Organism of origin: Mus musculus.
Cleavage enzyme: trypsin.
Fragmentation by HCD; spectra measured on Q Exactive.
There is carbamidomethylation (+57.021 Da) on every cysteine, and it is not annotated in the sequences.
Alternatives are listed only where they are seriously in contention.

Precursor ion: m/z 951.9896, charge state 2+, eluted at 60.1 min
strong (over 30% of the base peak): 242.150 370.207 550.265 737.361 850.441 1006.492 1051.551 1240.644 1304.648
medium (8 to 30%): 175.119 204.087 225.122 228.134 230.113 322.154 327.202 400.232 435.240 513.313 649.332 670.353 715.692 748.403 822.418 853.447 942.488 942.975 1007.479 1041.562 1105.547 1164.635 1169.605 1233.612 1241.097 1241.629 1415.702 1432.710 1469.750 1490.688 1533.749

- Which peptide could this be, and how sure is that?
  LQQTQAQVEEVVDIM(ox)R
Probability correct: 0.99
Also possible: -

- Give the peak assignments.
  y1 = 175.119, b2-NH3 = 225.122, internal QV = 228.134, internal QT = 230.113, b2 = 242.150, y2 = 322.154, b3 = 370.207, y3 = 435.240, y4 = 550.265, y5 = 649.332, b6 = 670.353, y6 = 748.403, y8-CH4SO = 942.488, precursor-H2O^2+ = 942.975, y8 = 1006.492, y9-CH4SO = 1041.562, y9 = 1105.547, y10 = 1233.612, y11-CH4SO = 1240.644, y11 = 1304.648, y12 = 1432.710, y13-CH4SO = 1469.750, y13 = 1533.749

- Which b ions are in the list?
  b2, b3 and b6.

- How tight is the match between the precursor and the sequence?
  Against the calculated m/z of 951.9831, the error is +6.8 ppm.

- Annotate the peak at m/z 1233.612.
  m/z 1233.612 is y10: the last 10 residues (QVEEVVDIMR), charge 1+.

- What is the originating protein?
  Vesicle-associated membrane protein 1 (Vamp1, Q62442), residues 34 to 49.